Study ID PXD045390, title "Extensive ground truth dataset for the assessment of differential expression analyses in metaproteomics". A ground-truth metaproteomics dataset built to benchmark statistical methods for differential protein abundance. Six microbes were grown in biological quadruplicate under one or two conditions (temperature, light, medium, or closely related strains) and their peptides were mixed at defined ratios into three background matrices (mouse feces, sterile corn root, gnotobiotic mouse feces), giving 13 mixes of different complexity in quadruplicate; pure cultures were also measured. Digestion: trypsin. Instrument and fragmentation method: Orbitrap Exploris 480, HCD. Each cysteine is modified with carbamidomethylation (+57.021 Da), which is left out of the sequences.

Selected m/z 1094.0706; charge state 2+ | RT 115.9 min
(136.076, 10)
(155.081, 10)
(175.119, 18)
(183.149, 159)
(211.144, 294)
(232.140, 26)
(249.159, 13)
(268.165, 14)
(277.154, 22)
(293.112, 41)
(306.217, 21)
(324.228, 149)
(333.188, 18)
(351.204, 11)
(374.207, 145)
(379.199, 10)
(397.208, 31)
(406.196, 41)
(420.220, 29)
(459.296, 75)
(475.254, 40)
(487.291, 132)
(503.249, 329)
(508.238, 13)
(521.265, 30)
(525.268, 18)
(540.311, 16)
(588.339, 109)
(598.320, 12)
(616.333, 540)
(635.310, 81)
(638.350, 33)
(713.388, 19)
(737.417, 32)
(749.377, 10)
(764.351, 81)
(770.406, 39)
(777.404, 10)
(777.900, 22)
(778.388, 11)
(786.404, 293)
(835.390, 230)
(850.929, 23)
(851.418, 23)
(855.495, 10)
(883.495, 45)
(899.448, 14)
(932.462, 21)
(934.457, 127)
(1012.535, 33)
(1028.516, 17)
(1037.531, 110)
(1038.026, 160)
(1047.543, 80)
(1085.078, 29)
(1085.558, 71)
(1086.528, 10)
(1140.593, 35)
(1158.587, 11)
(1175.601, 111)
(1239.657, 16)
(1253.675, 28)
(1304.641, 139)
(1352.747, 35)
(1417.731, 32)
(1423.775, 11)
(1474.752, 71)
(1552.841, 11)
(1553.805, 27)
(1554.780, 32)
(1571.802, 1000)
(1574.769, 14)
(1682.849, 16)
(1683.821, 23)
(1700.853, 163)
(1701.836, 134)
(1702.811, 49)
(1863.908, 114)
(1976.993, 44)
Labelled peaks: 175.119 y1 +R, 232.140 y2 +G, 333.188 y3 +T, 420.220 y4 +S, 521.265 y5 +T, 635.310 y6 +N, 764.351 y7 +E, 835.390 y8 +A, 934.457 y9 +V, 1047.543 y10 +L, 1175.601 y11 +Q, 1304.641 y12 +E, 1417.731 y13 +L, 1474.752 y14 +G, 1571.802 y15 +P, 786.404 y15^2, 1700.853 y16 +E, 850.929 y16^2, 1863.908 y17 +Y, 932.462 y17^2, 1976.993 y18 +I, 1037.531 y19^2 +P, 211.144 b2 +IP, 324.228 b3 +I, 487.291 b4 +Y, 616.333 b5 +E, 713.388 b6 +P, 770.406 b7 +G, 883.495 b8 +L, 1012.535 b9 +E, 1140.593 b10 +Q, 1253.675 b11 +L, 1352.747 b12 +V, 1423.775 b13 +A, 1553.805 y15-H2O, 1554.780 y15-NH3, 777.404 y15-H2O^2, 1683.821 y16-NH3, 1028.516 y19-H2O^2, 306.217 b3-H2O, 598.320 b5-H2O, 183.149 a2, 459.296 a4, 588.339 a5, 855.495 a8, 1085.558 precursor-NH3^2, 155.081 PG internal, 249.159 IY-CO internal, 268.165 PGL internal, 277.154 IY internal, 293.112 YE internal, 374.207 PIY internal, 397.208 EPGL internal, 406.196 IYE internal, 503.249 PIYE internal, 525.268 PGLEQ internal, 638.350 PGLEQL internal, 136.076 imm. Y, 1038.026 y19^2 M+1
Potential peptides: {"IPIYEPGLEQLVAENTSTGR": "99%"}
Mods: none
Formula: C96H155N25O33
Bonds covered: 19 of 19
Neutral mass: 2186.127 Da
Order not fixed by the main ion series: none